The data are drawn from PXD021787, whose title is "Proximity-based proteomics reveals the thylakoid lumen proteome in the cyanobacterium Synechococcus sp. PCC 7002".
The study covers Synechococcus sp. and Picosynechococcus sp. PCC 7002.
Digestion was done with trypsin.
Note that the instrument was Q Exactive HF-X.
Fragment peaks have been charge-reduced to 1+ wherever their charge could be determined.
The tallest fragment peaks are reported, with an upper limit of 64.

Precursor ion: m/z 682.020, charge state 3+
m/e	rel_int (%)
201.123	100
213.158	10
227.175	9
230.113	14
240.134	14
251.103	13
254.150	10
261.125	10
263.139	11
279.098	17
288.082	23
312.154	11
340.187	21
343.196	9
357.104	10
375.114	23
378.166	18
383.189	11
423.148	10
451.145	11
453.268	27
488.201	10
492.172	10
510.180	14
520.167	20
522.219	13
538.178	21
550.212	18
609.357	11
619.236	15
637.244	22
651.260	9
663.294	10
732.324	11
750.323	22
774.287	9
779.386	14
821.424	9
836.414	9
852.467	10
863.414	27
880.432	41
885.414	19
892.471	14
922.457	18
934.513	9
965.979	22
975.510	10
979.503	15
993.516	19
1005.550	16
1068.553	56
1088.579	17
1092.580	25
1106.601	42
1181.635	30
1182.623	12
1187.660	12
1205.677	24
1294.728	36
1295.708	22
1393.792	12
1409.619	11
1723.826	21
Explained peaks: -
Rank 1: no reliable match
Observed mass: 2043.038 Da